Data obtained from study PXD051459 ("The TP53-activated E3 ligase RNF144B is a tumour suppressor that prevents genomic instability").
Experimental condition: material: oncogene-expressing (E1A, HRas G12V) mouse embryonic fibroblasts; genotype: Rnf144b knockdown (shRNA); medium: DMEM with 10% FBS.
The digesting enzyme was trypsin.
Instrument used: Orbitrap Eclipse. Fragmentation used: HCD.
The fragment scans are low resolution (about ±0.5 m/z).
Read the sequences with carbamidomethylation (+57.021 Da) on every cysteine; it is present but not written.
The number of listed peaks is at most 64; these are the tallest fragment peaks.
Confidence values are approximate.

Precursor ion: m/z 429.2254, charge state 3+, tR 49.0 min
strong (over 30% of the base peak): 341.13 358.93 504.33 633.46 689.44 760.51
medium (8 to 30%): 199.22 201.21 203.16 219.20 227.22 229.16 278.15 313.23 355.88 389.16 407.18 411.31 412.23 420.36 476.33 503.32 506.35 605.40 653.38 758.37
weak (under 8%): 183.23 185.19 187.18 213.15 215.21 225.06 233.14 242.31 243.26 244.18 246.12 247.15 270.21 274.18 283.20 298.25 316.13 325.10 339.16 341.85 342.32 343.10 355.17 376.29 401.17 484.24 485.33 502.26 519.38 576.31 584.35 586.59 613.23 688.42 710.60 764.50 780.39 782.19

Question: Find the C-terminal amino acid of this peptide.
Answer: Lysine, i.e. K.

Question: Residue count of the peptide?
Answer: Its length is 10 residues.

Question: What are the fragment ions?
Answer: 278.15 = y2 | 407.18 = y3 | 506.35 = y4 | 653.38 = y5 | 270.21 = b2 | 341.13 = b3 | 504.33 = b4 | 633.46 = b5 | 780.39 = b6 | 389.16 = y3-18 | 242.31 = a2 | 313.23 = a3 | 476.33 = a4

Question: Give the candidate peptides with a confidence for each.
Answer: RIAYEFVEMK
Estimated probability: 99%